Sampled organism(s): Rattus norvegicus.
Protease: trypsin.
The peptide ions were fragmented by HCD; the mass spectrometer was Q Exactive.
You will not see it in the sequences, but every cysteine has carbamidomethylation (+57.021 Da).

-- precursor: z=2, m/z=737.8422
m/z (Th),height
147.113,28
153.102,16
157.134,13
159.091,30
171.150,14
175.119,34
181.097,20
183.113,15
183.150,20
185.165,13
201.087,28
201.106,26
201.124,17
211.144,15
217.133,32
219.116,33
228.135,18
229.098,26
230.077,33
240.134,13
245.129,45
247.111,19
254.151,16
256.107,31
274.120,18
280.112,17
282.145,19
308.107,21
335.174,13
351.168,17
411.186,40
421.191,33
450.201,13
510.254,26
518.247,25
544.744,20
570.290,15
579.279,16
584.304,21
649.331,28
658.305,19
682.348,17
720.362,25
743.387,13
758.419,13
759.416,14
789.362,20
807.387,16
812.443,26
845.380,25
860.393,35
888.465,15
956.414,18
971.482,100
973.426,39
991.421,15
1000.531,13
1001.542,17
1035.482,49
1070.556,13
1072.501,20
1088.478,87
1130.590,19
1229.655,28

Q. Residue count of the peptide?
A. It has 12 residues.

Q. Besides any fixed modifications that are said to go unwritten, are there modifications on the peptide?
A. The answer is no.

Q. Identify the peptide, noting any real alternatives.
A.
  WSLPMAMSVCHR (prob. 0.99)

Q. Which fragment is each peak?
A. 175.119 [y1 +R]; 658.305 [y5]; 789.362 [y6 +M]; 860.393 [y7 +A]; 991.421 [y8 +M]; 1088.478 [y9 +P]; 544.744 [y9^2+]; 274.120 [b2 +WS]; 973.426 [y8-H2O]; 256.107 [b2-H2O]; 159.091 [immonium W]